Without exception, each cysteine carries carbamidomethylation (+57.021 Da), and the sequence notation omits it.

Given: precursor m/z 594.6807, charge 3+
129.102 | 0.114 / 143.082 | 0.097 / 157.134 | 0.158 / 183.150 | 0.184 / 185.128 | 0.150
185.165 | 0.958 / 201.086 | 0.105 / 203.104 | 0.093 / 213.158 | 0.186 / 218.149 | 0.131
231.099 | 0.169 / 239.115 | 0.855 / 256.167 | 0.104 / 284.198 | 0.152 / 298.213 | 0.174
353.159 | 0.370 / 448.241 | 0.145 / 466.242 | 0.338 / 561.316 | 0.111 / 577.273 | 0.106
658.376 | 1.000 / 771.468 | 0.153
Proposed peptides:
1) VIALLAAETELPITEAK	0.90
Backbone bonds with an ion: 7 of 16 | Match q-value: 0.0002
Ion assignments:
218.149,y2
448.241,y4
561.316,y5
658.376,y6
771.468,y7
213.158,b2
284.198,b3
129.102,y1-H2O
185.165,a2
143.082,int(AA)
157.134,int(IA-CO)
185.128,int(IA)
201.086,int(AE)
203.104,int(ET-CO)
231.099,int(ET)
256.167,int(LAA)
298.213,int(IAL)

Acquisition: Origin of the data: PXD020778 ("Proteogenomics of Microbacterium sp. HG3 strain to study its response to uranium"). Species: Microbacterium sp. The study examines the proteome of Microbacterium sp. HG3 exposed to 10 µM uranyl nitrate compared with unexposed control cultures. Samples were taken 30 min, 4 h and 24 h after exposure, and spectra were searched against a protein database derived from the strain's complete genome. Conditions of this sample: strain: HG3. Digested with trypsin. Recorded on Q Exactive HF.